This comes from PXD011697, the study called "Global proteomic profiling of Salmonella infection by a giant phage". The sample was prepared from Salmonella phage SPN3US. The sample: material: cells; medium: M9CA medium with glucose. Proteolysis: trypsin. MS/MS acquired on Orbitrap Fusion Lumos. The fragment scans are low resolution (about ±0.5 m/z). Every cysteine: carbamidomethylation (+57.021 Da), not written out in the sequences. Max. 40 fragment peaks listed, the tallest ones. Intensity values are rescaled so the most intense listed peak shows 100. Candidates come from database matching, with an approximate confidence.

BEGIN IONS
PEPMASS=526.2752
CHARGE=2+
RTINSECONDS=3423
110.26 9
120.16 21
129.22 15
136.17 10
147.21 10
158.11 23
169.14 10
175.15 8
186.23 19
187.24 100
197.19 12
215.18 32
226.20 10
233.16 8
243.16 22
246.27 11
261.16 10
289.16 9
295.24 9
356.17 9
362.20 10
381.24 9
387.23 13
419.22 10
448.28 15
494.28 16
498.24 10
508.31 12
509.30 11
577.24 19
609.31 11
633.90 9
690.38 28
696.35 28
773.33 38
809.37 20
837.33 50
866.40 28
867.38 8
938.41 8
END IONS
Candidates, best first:
  NAGLSDLSFK - very strong, 99%
Modified residues: none; Chemical formula: C46H74N12O16; Mass error: +1.2 ppm; Matched intensity: 36%; Bonds covered: 7 of 9; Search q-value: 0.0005; Order not shown by the fragments: N1-A2, S8-F9
Fragment matches:
120.16  immonium F
147.21  y(1)
158.11  a(2)
169.14  b(2)-NH3
215.18  a(3)
226.20  b(3)-NH3
243.16  b(3)
356.17  b(4)
381.24  y(3)
494.28  y(4)
609.31  y(5)
696.35  y(6)
809.37  y(7)
866.40  y(8)
867.38  y(8) isotope